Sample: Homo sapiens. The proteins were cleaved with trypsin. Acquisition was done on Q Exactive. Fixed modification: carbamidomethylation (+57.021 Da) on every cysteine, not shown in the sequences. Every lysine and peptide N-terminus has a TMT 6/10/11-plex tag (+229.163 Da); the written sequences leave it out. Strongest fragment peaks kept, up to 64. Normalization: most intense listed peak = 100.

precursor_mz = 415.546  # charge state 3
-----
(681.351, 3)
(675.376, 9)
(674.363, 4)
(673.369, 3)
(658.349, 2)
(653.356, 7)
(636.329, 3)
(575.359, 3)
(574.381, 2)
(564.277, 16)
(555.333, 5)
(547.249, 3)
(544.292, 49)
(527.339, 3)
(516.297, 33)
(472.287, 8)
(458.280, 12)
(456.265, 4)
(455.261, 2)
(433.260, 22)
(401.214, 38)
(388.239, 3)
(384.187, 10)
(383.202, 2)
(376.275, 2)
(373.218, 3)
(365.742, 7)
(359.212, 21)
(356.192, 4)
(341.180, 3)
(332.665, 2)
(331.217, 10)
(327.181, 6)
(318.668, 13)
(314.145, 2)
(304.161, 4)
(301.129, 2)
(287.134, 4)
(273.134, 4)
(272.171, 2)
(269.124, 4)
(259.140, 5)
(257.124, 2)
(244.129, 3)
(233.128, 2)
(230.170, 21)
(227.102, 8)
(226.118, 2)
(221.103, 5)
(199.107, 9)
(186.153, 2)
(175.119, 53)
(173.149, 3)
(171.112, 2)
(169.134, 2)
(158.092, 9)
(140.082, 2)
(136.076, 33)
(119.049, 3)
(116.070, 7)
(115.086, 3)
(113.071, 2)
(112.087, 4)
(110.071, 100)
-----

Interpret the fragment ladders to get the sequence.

The neutral mass of the precursor (m/z 415.546, 3+) is 1243.616 Da.

The y series is read from the C-terminus and starts from water plus a proton (19.018):
y1 175.119: +156.101 = R
y2 304.161: +129.042 = E
y3 401.214: +97.053 = P
y4 564.277: +163.063 = Y
From: last y ion; to: whole peptide (MH+); difference: 680.35 = a gap, not read here

b fragments, read from the N-terminus, starting with one proton (1.007):
b1 359.212: +358.205 = E with the terminal +229.16
b3 544.292: +185.080 = perhaps A + N, or G + Q (order unknown)
b4 681.351: +137.059 = H

Partial sequence: E<gap 185.080>HYPER.

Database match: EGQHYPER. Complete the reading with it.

185.080 Da is GQ, whose residues add up to 185.080.
Peptide mass: 1243.615 Da (calculated).

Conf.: 99%
Explained peaks: {"110.07": "Imm-H", "112.09": "Imm-R-NH3", "136.08": "Imm-Y", "158.09": "y1-NH3", "175.12": "y1", "199.11": "int(PE-CO)", "227.10": "int(PE)", "230.17": "cleaved tag", "273.13": "int(HY-CO)", "287.13": "y2-NH3", "301.13": "int(HY)", "304.16": "y2", "331.22": "a1", "332.67": "b4-NH3++", "341.18": "b4++", "359.21": "b1", "383.20": "y3-H2O", "384.19": "y3-NH3", "388.24": "a2", "401.21": "y3", "516.30": "a3", "544.29": "b3", "547.25": "y4-NH3", "564.28": "y4", "653.36": "a4", "681.35": "b4"}